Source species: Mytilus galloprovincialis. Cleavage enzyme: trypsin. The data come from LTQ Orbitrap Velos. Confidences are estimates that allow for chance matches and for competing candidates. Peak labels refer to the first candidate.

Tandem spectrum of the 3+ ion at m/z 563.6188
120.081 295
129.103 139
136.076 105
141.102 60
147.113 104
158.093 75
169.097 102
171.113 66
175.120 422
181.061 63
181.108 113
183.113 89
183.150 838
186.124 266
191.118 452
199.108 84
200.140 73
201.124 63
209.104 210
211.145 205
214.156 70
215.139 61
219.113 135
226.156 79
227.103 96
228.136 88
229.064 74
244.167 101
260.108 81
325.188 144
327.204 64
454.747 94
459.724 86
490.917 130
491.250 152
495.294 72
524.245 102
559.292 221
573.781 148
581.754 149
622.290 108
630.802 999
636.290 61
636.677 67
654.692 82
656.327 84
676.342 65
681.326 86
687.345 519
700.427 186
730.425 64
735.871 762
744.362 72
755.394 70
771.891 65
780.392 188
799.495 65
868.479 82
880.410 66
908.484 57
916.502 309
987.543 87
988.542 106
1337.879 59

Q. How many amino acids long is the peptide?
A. Its length is 14 residues.

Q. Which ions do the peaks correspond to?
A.
175.120 y1 +R
459.724 y7^2
524.245 y8^2 +E
573.781 y9^2 +V
630.802 y10^2 +N
687.345 y11^2 +I
735.871 y12^2 +P
490.917 y12^3
219.113 b2 +FA
158.093 y1-NH3
622.290 y10-NH3^2
191.118 a2
325.188 int(PIN)
327.204 int(INV)
120.081 immonium F
491.250 y12^3 iso1

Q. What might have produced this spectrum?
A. FAPINVENTEENRR
Confidence in the match: confident, 99%
Could also be: none